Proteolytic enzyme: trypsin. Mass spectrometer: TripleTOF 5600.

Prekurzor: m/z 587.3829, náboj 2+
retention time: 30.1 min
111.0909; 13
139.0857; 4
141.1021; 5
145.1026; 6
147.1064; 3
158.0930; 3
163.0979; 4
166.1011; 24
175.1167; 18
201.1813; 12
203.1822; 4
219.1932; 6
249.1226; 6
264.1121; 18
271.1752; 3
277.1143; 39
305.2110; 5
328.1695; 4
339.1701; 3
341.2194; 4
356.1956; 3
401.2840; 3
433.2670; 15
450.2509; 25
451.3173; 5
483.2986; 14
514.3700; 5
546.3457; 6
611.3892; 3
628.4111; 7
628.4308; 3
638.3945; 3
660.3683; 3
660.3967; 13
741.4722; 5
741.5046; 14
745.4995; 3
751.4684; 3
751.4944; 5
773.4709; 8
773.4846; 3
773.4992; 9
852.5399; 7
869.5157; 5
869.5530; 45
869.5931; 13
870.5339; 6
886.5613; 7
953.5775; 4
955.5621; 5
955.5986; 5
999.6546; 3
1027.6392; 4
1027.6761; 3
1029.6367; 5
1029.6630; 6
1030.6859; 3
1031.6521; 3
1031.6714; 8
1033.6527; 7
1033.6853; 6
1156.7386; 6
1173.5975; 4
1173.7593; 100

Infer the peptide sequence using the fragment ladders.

For precursor m/z 587.3829 and charge 2+: neutral mass 1172.751 Da.

Starting from water plus a proton (19.018), the y series reads from the C-terminus:
y1 175.1167: +156.0989 = R
y3 401.2840: +226.1673 = a mass that would fit L/I + L/I
y4 514.3700: +113.0860 = L/I
y5 628.4111: +114.0411 = N
y6 741.5046: +113.0935 = L/I
From: last y ion; to: whole peptide (MH+); difference: 432.25 = Q with the terminal +304.21

Starting from a proton (1.007), the b series reads from the N-terminus:
b1 433.2670: +432.2597 = Q with the terminal +304.21
b2 546.3457: +113.0787 = L/I
b3 660.3967: +114.0510 = N
b4 773.4846: +113.0879 = L/I
b5 886.5613: +113.0767 = L/I
b6 999.6546: +113.0933 = L/I
MH+ - H2O - last b ion: 156.09 = R

Matched peptide: (+304.21)-QLNLLLR. Calculated mass: 1172.755 Da. The mass differences alone cannot distinguish L from I.

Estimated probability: 0.99
Peaks accounted for: y(1)-NH3 at 158.0930, y(1) at 175.1167, y(2)-NH3 at 271.1752, tag ion at 305.2110, internal-LNL at 341.2194, y(3) at 401.2840, b(1) at 433.2670, y(4) at 514.3700, b(2) at 546.3457, y(5)-NH3 at 611.3892, y(5) at 628.4111, b(3) at 660.3967, y(6) at 741.5046, b(4) at 773.4846, b(5)-NH3 at 869.5530, b(5) at 886.5613, b(6) at 999.6546, precursor at 1173.7593